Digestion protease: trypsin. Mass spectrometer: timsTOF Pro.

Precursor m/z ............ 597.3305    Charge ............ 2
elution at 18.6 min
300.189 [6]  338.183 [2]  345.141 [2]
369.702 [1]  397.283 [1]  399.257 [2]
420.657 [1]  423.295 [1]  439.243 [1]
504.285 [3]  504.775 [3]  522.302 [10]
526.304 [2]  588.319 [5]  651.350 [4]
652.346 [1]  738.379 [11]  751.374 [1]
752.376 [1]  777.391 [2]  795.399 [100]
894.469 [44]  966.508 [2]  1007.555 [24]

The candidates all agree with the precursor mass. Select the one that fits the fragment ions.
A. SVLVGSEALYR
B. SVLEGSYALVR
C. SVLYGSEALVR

(A)

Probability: 99%
Labelled peaks:
y_2	338.18
y_4	522.30
y_5	651.35
y_6	738.38
y_7	795.40
y_8	894.47
y_9	1007.56
y_9++	504.29
b_3	300.19
b_4	399.26
y_7-H2O	777.39
precursor-H2O++	588.32
internal GSEA	345.14